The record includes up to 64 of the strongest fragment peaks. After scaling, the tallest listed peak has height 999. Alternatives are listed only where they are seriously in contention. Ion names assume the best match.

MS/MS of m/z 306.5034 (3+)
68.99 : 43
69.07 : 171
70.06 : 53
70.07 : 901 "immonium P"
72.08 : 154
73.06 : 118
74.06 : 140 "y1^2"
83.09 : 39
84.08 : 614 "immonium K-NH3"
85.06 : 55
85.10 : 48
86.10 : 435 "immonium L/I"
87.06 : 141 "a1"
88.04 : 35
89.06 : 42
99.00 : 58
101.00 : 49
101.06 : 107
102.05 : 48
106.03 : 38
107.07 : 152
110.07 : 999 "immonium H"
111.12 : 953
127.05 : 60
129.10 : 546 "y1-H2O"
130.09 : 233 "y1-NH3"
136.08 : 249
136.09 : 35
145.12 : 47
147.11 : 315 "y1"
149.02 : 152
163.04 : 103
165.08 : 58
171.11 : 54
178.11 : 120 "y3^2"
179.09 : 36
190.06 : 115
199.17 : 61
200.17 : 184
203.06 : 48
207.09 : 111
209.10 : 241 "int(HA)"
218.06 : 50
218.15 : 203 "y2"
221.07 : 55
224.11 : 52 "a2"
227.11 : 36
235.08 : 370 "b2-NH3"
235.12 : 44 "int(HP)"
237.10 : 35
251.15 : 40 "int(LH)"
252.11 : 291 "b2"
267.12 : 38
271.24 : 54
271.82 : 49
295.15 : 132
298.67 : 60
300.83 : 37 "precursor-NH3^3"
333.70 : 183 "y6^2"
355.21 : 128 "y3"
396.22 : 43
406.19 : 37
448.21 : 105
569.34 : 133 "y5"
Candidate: NHPTLHAK
Confidence: high
Alternatives: -
Formula: C40H64N14O11 | Calculated mass: 916.4879 Da | Error: +0.5 ppm | Share of listed intensity explained: 60% | Cleavages seen: 5 of 7 | Neutral mass: 916.488 Da | Order taken from the database: N1-H2, T4-L5

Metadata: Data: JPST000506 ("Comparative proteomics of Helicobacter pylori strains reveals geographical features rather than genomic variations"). Sample conditions: organism: Helicobacter pylori. Protein cleavage by trypsin.